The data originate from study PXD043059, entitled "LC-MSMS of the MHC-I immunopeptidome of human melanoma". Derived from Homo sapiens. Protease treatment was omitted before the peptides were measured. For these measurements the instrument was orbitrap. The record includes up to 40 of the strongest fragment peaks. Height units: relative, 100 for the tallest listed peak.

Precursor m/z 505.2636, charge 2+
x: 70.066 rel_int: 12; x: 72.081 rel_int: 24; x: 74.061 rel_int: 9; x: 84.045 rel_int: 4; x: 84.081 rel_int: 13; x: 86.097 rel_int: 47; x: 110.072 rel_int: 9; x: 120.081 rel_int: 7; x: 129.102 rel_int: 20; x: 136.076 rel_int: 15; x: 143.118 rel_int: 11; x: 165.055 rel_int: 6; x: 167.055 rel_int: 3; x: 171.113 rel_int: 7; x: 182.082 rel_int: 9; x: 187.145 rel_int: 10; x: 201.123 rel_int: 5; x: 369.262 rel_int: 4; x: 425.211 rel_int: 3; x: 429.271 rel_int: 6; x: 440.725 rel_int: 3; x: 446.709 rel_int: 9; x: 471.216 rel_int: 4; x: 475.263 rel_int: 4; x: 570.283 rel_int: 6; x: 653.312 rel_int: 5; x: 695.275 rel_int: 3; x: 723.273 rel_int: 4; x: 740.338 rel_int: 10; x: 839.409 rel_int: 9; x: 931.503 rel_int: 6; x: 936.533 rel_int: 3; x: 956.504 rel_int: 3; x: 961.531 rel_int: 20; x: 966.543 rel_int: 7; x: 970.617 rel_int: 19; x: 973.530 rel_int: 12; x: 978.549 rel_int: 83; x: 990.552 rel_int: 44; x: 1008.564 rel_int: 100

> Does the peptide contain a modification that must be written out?
No, none to report.

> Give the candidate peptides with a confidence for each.
AVVSSMPRY
Estimated probability: 98%

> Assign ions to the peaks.
70.066: immonium P
72.081: immonium V
136.076: immonium Y
143.118: a2
171.113: b2
182.082: y1
653.312: y5
740.338: y6
839.409: y7

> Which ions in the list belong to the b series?
b2.